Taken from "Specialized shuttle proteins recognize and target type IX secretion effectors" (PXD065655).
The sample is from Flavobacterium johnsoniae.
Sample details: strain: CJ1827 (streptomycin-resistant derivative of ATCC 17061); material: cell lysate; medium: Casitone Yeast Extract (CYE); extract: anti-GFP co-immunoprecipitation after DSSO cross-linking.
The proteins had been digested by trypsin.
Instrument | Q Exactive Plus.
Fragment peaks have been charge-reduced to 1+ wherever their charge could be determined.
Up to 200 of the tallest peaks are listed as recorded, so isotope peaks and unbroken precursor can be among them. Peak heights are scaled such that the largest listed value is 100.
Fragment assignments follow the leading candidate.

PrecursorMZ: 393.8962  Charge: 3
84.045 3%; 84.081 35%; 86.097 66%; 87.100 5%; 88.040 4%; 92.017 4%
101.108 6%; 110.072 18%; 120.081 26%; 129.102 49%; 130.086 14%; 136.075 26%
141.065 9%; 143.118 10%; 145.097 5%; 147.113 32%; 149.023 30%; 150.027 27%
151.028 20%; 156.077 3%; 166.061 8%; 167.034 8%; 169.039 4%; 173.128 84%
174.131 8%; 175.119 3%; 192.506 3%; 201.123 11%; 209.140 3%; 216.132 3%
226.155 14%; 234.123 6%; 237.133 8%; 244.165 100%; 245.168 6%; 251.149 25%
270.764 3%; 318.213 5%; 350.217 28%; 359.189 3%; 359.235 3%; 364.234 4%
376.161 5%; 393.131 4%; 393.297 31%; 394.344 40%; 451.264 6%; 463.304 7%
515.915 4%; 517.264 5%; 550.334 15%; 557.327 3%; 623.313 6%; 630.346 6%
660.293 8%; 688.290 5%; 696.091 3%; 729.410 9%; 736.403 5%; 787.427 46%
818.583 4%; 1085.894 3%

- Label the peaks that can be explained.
  147.113: y(1), 244.165: y(2), 359.189: y(3), 517.264: y(5), 630.346: y(6), 729.410: y(7), 201.123: b(2), 451.264: b(4), 550.334: b(5), 129.102: y(1)-H2O, 130.086: y(1)-NH3, 226.155: y(2)-H2O, 173.128: a(2), 209.140: int HV-CO, 237.133: int HV, 251.149: int IH, 350.217: int IHV, 364.234: int LIH, 463.304: int LIHV, 84.081: Imm-K-NH3, 86.097: Imm-L/I, 88.040: Imm-D, 101.108: Imm-K, 110.072: Imm-H, 87.100: Imm-L/I iso1, 174.131: a(2) iso1, 245.168: y(2) iso1

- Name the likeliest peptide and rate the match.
  SLIHVIGTDPK - 0.99